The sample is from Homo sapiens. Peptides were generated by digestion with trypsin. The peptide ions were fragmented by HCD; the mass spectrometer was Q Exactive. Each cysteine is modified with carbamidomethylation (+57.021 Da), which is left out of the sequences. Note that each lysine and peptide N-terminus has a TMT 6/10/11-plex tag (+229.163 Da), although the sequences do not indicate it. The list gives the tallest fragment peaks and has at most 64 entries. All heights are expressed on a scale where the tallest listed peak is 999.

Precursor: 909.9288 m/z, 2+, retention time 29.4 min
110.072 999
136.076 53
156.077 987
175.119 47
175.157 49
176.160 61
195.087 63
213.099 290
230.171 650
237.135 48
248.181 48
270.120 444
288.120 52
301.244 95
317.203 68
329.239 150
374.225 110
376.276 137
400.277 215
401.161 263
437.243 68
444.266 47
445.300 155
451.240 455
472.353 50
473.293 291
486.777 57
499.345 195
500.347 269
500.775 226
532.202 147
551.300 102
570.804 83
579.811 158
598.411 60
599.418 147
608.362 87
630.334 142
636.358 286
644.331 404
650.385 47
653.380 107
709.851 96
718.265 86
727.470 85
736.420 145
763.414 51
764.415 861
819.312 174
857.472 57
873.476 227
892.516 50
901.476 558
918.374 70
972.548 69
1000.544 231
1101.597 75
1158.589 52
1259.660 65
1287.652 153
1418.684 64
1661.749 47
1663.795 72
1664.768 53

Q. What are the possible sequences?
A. SGVYQHVTGEMMGGH
Certainty: 99%
Competing matches: none found

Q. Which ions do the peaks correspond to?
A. 110.07 -> imm. H, 136.08 -> imm. Y, 156.08 -> y1, 195.09 -> y2-18, 213.10 -> y2, 230.17 -> tag ion, 237.14 -> int. HV, 270.12 -> y3, 288.12 -> int. TGE, 317.20 -> b1, 374.23 -> b2, 401.16 -> y4, 445.30 -> a3, 473.29 -> b3, 500.78 -> b7^2, 532.20 -> y5, 551.30 -> b8^2, 570.80 -> b9-18^2, 579.81 -> b9^2, 608.36 -> a4, 636.36 -> b4, 644.33 -> b10^2, 709.85 -> b11^2, 718.27 -> y7, 736.42 -> a5, 764.42 -> b5, 819.31 -> y8, 873.48 -> a6, 901.48 -> b6, 918.37 -> y9, 972.55 -> a7, 1000.54 -> b7, 1101.60 -> b8, 1259.66 -> a10, 1287.65 -> b10, 1418.68 -> b11

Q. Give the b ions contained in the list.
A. b1, b2, b3, b4, b5, b6, b7, b8, b9, b10 and b11.

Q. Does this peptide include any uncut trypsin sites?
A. There are none.

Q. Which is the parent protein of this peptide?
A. Cathepsin B (CTSB, P07858), residues 264 to 278.